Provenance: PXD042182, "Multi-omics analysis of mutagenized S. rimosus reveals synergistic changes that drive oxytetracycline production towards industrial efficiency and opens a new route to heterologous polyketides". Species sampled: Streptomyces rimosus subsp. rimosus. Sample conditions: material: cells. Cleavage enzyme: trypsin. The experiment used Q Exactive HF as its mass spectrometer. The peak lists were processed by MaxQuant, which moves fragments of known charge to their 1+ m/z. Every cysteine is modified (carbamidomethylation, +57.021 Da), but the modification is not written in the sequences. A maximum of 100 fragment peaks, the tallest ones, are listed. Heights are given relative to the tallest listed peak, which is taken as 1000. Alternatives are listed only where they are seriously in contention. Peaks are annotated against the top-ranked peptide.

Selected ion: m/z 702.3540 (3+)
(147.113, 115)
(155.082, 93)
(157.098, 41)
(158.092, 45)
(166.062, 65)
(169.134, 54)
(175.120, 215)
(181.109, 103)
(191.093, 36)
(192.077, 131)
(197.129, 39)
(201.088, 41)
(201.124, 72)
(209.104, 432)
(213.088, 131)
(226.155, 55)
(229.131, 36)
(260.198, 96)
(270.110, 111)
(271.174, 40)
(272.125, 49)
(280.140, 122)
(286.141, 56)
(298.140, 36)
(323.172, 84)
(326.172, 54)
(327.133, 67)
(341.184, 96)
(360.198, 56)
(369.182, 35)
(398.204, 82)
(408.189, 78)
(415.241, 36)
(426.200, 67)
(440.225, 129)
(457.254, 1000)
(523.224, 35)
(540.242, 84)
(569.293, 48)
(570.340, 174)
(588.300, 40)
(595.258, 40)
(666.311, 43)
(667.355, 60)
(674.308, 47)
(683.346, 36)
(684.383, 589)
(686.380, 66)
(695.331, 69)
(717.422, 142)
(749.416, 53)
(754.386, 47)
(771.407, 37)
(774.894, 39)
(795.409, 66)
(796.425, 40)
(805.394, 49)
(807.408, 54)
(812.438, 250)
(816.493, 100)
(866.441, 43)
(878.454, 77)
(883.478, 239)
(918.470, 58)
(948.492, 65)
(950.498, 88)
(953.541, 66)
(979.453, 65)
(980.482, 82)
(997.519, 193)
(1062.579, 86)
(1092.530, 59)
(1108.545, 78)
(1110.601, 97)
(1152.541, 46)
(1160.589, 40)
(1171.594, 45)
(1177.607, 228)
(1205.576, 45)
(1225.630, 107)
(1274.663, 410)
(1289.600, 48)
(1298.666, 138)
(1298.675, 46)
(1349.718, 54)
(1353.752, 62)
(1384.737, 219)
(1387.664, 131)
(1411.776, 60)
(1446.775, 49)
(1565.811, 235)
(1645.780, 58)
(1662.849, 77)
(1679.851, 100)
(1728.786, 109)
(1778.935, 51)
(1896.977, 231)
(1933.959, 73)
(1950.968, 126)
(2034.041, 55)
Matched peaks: 147.113 = y(1); 260.198 = y(2); 717.422 = y(7); 816.493 = y(8); 953.541 = y(9); 1298.666 = y(12); 1411.776 = y(13); 1896.977 = y(18); 2034.041 = y(19); 209.104 = b(2); 280.140 = b(3); 595.258 = b(6); 807.408 = b(8); 1152.541 = b(11); 1289.600 = b(12); 1645.780 = b(16); 1679.851 = y(16)-NH3; 191.093 = b(2)-H2O; 1728.786 = b(17)-H2O; 181.109 = a(2)
Leading candidate: AHAEGEVISEEHVAEGTVLK
Estimated probability: 0.98
Molecular formula: C90H145N25O33
Error: -1.7 ppm
Cleavages seen: 12 of 19
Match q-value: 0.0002
Protein match: GTPase HflX (hflX, A0ABY3YWY9)
Protein positions: 458-477
Protein's organism: Streptomyces rimosus
Likely also present: GPNGVNPDKDLNAQNLPGQR (3+, m/z 702.02): 155.082 = b(2); 175.120 = y(1); 457.254 = y(4); 570.340 = y(5); 684.383 = y(6); 883.478 = y(8); 1565.811 = y(14); 1778.935 = y(16)